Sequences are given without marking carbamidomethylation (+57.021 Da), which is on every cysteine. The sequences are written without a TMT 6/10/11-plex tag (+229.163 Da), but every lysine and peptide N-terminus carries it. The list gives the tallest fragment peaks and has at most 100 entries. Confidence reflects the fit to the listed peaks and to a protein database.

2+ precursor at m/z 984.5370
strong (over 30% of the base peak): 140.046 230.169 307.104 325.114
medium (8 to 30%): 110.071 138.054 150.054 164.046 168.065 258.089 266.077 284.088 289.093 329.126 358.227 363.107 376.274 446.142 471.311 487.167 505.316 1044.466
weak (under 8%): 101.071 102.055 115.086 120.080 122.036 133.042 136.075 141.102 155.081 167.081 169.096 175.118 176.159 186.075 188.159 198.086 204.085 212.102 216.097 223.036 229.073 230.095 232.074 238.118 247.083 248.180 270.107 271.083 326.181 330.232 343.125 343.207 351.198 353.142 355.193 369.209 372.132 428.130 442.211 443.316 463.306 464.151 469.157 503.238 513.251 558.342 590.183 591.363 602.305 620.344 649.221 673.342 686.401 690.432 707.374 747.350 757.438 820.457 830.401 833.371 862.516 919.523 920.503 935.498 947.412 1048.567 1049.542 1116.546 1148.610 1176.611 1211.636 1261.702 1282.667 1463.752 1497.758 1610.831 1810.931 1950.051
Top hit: QISQAYEVLSDEK (almost certain)
Molecular formula: C81[13C]8H144N18[15N]2O29
Precursor error: -1.2 ppm
Intensity explained: 23%
Bonds covered: 12 of 12
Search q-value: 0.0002
Organism: Nematostella vectensis
Stretches of unproven order: none
Peak identities: 101.071 (immonium Q), 102.055 (immonium E), 136.075 (immonium Y), 230.169 (intact tag), 330.232 (a1), 358.227 (b1), 376.274 (y1), 443.316 (a2), 471.311 (b2), 505.316 (y2), 558.342 (b3), 620.344 (y3), 686.401 (b4), 707.374 (y4), 757.438 (b5), 820.457 (y5), 919.523 (y6), 920.503 (b6), 1048.567 (y7), 1049.542 (b7), 1148.610 (b8), 1211.636 (y8), 1261.702 (b9), 1282.667 (y9), 1463.752 (b11), 1497.758 (y11), 1610.831 (y12)

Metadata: The sample material stems from Nematostella vectensis. Conditions of this sample: material: decellularized mesoglea (extracellular matrix). Proteolysis: trypsin. Instrument = Q Exactive.